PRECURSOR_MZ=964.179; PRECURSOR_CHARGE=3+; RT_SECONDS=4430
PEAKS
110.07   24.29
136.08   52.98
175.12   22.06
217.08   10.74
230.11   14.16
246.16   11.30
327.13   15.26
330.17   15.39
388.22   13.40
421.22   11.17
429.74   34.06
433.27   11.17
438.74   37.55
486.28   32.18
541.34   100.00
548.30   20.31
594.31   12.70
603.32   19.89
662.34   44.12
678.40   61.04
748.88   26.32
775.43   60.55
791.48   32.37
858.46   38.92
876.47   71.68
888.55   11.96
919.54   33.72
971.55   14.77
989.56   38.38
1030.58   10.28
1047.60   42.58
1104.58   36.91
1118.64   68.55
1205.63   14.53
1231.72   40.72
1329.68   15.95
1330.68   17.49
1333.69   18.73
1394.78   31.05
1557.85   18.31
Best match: [+304.2071]-QDNLTIDTQYYLAQQIHPVVAR, probability 99%
PTMs: a TMTpro tag on the N-terminus
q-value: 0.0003
Organism: Homo sapiens
Precursor neutral mass: 2889.515 Da
Order not fixed by the main ion series: P18-V20
Labelled peaks:
| m/z | ion |
|---|---|
| 175.12 | y1 |
| 246.16 | y2 |
| 541.34 | y5 |
| 678.40 | y6 |
| 791.48 | y7 |
| 919.54 | y8 |
| 1047.60 | y9 |
| 1118.64 | y10 |
| 1231.72 | y11 |
| 1394.78 | y12 |
| 1557.85 | y13 |
| 433.27 | b1 |
| 548.30 | b2 |
| 662.34 | b3 |
| 775.43 | b4 |
| 876.47 | b5 |
| 989.56 | b6 |
| 1104.58 | b7 |
| 1205.63 | b8 |
| 1333.69 | b9 |
| 1030.58 | y9-NH3 |
| 858.46 | b5-H2O |
| 971.55 | b6-H2O |
| 217.08 | internal DT |
| 230.11 | internal TQ |
| 327.13 | internal YY |
| 330.17 | internal TID |
| 110.07 | imm H |
| 136.08 | imm Y |

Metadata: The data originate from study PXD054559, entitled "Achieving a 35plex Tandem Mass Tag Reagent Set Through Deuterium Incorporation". In terms of species, the sample is from Homo sapiens. Sample conditions: material: cells. enzyme=trypsin. The peptide ions were fragmented by HCD.